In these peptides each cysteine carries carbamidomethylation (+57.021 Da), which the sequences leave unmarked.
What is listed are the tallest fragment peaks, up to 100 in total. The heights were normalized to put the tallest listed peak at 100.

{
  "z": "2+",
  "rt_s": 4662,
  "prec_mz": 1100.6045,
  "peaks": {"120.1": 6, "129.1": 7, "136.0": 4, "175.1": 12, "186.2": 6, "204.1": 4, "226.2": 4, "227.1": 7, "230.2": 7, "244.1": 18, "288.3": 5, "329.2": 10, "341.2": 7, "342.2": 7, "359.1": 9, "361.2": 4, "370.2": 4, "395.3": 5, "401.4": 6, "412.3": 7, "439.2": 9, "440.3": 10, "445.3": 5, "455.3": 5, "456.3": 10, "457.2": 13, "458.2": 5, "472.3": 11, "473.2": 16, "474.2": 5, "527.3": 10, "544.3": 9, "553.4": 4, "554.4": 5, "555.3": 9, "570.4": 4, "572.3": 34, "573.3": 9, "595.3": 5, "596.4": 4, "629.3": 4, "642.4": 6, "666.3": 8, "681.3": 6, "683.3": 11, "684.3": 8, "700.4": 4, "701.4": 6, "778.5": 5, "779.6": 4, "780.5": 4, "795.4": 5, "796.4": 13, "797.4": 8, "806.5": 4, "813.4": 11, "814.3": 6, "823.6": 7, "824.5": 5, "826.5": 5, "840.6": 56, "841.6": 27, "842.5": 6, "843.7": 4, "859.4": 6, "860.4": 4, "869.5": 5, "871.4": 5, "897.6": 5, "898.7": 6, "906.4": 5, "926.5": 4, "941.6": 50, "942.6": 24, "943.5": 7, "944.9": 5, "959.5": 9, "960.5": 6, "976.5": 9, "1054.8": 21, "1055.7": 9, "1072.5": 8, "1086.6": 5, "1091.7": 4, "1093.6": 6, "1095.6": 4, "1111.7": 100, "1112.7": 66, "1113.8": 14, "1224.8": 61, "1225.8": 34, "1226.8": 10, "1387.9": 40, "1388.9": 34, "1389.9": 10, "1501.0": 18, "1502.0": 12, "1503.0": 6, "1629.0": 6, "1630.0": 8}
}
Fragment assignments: 175.1 = y1 +R | 288.3 = y2 +I | 401.4 = y3 +I | 472.3 = y4 +A | 642.4 = y6 +GI | 840.6 = y8 +PT | 941.6 = y9 +T | 1054.8 = y10 +L | 1111.7 = y11 +G | 1224.8 = y12 +L | 1387.9 = y13 +Y | 1501.0 = y14 +L | 1629.0 = y15 +Q | 244.1 = b2 +DQ | 359.1 = b3 +D | 473.2 = b4 +N | 572.3 = b5 +V | 700.4 = b6 +Q | 813.4 = b7 +L | 976.5 = b8 +Y | 823.6 = y8-NH3 | 226.2 = b2-H2O | 227.1 = b2-NH3 | 341.2 = b3-H2O | 342.2 = b3-NH3 | 456.3 = b4-NH3 | 554.4 = b5-H2O | 555.3 = b5-NH3 | 683.3 = b6-NH3 | 795.4 = b7-H2O | 796.4 = b7-NH3 | 959.5 = b8-NH3 | 1072.5 = b9-NH3 | 445.3 = a4 | 544.3 = a5 | 1091.7 = p-H2O²⁺ | 474.2 = b4+i | 573.3 = b5+i | 797.4 = b7-NH3+i | 814.3 = b7+i | 841.6 = y8+i | 942.6 = y9+i | 960.5 = b8-NH3+i | 1055.7 = y10+i | 1112.7 = y11+i | 1225.8 = y12+i | 1388.9 = y13+i | 1502.0 = y14+i
Potential peptides:
1. DQDNVQLYLGLTPTGIAIIR - 0.99
Formula: C98H162N26O31; Monoisotopic mass: 2199.1899 Da; Error: +2.1 ppm; Backbone bonds with an ion: 16 of 19; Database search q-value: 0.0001; Protein match: FERM domain-containing protein (A0A913XEA2); Species: Exaiptasia diaphana; Measured neutral mass: 2199.194 Da

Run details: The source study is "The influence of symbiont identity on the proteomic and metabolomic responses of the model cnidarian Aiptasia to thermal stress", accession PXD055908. Sample species: Exaiptasia diaphana. Sample details: material: host tissue fraction (symbionts removed). Proteins were digested with trypsin. Mass spectrometer Orbitrap Fusion Lumos, fragmentation HCD. Fragment m/z values are accurate only to about 0.5.